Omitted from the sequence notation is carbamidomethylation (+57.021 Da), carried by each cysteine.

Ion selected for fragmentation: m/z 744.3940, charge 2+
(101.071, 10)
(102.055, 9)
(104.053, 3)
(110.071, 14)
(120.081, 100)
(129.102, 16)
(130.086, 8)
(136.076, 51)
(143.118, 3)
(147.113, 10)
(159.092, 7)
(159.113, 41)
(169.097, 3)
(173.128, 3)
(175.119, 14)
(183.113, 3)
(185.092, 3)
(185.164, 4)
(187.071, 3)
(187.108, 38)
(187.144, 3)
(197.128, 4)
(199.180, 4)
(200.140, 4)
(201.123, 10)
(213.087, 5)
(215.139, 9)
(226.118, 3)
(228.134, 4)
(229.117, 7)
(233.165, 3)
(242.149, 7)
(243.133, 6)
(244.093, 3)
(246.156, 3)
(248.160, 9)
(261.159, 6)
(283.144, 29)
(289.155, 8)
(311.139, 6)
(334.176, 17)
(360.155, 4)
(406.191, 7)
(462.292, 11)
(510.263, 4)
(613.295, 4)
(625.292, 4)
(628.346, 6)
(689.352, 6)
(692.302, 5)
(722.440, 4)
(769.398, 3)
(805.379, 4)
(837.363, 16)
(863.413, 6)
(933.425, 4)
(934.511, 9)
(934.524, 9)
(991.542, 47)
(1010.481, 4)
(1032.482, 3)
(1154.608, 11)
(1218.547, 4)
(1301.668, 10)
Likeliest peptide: SVFYGPDFITLTK, probability 0.99
Modified residues: none
Formula: C72H106N14O20
Calculated monoisotopic mass: 1486.7708 Da
Precursor error: +1.8 ppm
Backbone bonds with an ion: 8 of 12
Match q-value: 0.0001
Source protein: Uncharacterized protein isoform X1 (zgc:110319, A0AC58H2B1)
Location: 104-116
Taxon: Danio rerio
Residues the ladder does not order: S1-V2, P6-D7, F8-I9, T10-L11
Peak identities: 120.08 = imm. F | 129.10 = y1-H2O+ | 130.09 = y1-NH3+ | 136.08 = imm. Y | 147.11 = y1+ | 159.11 = a2+ | 169.10 = b2-H2O+ | 185.09 = int. PD-CO | 187.11 = b2+ | 187.14 = int. IT-CO | 197.13 = int. IT-H2O | 213.09 = int. PD | 215.14 = int. IT | 233.17 = int. FI-CO | 248.16 = y2+ | 261.16 = int. FI | 283.14 = int. FY-CO | 311.14 = int. FY | 334.18 = b3+ | 360.16 = int. PDF | 462.29 = y4+ | 722.44 = y6+ | 934.52 = y8+ | 991.54 = y9+ | 1154.61 = y10+ | 1301.67 = y11+

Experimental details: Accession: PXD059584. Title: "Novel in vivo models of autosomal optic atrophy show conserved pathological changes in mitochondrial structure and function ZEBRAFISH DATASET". The analysed material came from Danio rerio. Conditions of this sample: material: larval heads. Digestion protease: trypsin. Mass spectrometer used: Q Exactive. The peak lists were processed by MaxQuant, which moves fragments of known charge to their 1+ m/z.